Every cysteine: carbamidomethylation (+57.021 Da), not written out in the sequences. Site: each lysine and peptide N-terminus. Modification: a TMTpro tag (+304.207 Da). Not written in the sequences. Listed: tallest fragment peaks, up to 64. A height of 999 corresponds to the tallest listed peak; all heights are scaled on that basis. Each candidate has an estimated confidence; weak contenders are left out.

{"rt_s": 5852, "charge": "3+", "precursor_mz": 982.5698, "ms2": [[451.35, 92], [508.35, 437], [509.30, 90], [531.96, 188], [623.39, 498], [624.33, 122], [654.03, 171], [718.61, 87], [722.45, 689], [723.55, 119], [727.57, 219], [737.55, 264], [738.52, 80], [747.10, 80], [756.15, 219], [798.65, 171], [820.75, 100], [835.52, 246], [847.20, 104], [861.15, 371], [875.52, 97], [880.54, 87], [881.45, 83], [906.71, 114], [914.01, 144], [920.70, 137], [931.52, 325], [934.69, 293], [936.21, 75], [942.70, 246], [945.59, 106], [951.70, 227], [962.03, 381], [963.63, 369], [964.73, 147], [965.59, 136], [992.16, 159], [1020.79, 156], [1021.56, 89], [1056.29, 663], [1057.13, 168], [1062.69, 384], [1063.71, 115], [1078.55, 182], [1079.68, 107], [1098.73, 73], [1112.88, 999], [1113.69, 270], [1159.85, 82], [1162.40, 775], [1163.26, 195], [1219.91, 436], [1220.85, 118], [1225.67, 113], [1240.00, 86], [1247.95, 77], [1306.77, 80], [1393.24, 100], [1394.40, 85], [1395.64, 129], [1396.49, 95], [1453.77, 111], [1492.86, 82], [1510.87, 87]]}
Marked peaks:
y1	451.35
y2	508.35
y2 isotope	509.30
b4 2+	531.96
y3	623.39
y3 isotope	624.33
b6 2+	654.03
y11 2+	718.61
y4	722.45
y4 isotope	723.55
b7 2+	727.57
b1	737.55
b1 isotope	738.52
y12 2+	747.10
b8 2+	756.15
y13 2+	820.75
y5	835.52
b10 2+	861.15
y6	906.71
b11 2+	934.69
y15 2+	942.70
b3-H2O or y7-H2O	945.59
y7 or b3	963.63
y16 2+ or b12 2+	992.16
b13 2+	1020.79
b14 2+	1056.29
b4	1062.69
b4 isotope	1063.71
y8	1078.55
y8 isotope	1079.68
b15 2+	1112.88
b5	1159.85
b16 2+	1162.40
b17 2+	1219.91
y9	1225.67
b6	1306.77
b7	1453.77
y12	1492.86
b8	1510.87
Proposed peptide: KPEVPFFGPLFDGAIVN(+0.98)GK, very high
Formula: C122[13C]21H220N24[15N]6O35
Monoisotopic mass: 2944.6884 Da
Precursor error: -0.3 ppm
Matched intensity: 73%
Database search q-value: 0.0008
Taxon: Homo sapiens

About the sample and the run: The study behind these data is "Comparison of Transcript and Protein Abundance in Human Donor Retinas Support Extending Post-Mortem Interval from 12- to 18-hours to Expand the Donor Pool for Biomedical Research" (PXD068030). The specimen is from Homo sapiens. Conditions of this sample: material: retina (macular punch inferior to fovea); mixed in multiplex: post-mortem interval 12 h and 18 h, 7 donors; fraction: high pH fraction 34% acetonitrile. The sample was digested using trypsin. Instrument: Orbitrap Eclipse; fragmentation: CID. Fragment tolerance: 0.5 m/z.